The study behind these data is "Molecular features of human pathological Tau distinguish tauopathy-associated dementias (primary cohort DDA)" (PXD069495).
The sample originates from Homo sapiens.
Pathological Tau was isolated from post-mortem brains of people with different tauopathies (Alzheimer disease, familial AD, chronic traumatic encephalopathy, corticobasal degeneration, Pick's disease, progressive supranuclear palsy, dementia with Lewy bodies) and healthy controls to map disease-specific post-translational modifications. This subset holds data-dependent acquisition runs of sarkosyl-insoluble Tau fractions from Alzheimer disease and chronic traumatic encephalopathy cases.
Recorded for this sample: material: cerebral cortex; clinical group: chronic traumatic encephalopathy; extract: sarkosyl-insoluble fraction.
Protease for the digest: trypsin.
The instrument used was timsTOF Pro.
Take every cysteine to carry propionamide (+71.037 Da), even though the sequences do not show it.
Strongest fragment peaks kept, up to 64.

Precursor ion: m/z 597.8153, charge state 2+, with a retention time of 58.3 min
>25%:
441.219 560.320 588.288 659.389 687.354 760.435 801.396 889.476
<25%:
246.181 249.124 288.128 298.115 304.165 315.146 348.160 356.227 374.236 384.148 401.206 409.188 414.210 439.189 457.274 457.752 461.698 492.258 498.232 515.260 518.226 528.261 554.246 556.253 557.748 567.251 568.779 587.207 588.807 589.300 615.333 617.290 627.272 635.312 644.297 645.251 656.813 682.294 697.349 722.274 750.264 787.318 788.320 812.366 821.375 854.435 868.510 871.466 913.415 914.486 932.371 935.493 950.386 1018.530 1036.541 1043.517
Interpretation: GTFETVWQVK
Certainty: secure
Next best: none found
Elemental formula: C56H83N13O16
Error: +6.7 ppm
Share of listed intensity explained: 49%
Cleavages seen: 7 of 9
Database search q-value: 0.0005
Protein: CB1 cannabinoid receptor-interacting protein 1 (CNRIP1, Q96F85)
Taxon: Homo sapiens
Observed mass: 1193.616 Da
Termini: one end was not made by the enzyme
Order not shown by the fragments: G1-T2, V9-K10
Assignments: y2 at 246.181, y3 at 374.236, y4 at 560.320, y5 at 659.389, y6 at 760.435, y7 at 889.476, y8 at 1036.541, b6 at 635.312, b7 at 821.375, y3-18 at 356.227, y7-18 at 871.466, y8-18 at 1018.530, b5-18 at 518.226, b6-18 at 617.290, p-18^2 at 588.807, p-17^2 at 589.300, int. TF at 249.124, int. WQ at 315.146, int. VWQ at 414.210, int. TVWQ at 515.260